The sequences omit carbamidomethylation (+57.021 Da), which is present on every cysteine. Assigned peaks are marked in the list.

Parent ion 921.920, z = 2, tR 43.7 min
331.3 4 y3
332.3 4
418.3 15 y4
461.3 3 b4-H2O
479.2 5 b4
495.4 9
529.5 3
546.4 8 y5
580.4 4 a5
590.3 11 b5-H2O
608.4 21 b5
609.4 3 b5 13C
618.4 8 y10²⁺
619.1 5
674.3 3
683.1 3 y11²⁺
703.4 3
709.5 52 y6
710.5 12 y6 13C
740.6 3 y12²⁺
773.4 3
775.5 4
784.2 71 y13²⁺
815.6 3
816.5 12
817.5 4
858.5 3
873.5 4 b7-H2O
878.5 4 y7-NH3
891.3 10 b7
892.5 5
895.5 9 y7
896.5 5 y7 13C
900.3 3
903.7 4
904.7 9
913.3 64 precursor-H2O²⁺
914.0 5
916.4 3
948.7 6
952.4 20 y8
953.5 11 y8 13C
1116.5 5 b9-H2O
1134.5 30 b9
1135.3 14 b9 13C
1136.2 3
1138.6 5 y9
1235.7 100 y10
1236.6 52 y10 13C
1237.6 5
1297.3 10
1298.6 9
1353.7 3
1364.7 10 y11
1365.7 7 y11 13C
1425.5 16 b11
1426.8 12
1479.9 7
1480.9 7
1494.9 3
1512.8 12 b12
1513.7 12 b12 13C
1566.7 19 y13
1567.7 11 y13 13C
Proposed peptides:
- YISDEPWGWYQSPSK: secure
Modifications: none
Elemental formula: C87H115N19O26
Calculated mass: 1841.8261 Da
Bond coverage: 11 of 14
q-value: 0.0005
Order not shown by the fragments: Y1-I2, P13-K15

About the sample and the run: Sample details: organism: Glycine max. Protein cleavage by trypsin. Spectrometer: LTQ Orbitrap. The fragment scans are low resolution (about ±0.5 m/z).